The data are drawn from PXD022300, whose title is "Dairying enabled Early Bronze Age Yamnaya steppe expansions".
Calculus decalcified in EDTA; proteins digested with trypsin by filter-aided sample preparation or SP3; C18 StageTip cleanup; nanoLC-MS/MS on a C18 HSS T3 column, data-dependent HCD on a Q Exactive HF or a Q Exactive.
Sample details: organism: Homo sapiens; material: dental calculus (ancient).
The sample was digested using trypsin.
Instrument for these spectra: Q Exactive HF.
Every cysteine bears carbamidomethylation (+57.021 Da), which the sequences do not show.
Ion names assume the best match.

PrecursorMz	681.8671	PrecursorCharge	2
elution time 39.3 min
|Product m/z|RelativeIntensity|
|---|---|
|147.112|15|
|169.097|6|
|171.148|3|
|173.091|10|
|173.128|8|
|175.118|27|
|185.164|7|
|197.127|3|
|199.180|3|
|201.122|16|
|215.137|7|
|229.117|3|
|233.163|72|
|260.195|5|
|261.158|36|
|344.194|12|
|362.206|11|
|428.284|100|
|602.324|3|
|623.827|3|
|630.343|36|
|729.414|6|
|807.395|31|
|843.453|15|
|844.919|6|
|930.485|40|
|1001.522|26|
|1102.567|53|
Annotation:
ion	m/z
y1 +K	147.112
y2 +L	260.195
y4 +PA	428.284
y6 +SD	630.343
y7 +V	729.414
y8 +N	843.453
y9 +S	930.485
y10 +A	1001.522
y11 +T	1102.567
b2 +FL	261.158
b3 +T	362.206
b3-H2O	344.194
a2	233.163
int(PA)	169.097
int(TA)	173.091
int(LT-H2O)	197.127
int(LT)	215.137
Suggested sequence: FLTASNVSDPALK
Chance of being right: 99%
PTMs: none | Calculated monoisotopic mass: 1361.7191 Da | Error: +0.4 ppm | Bond coverage: 9 of 12 | Precursor neutral mass: 1361.720 Da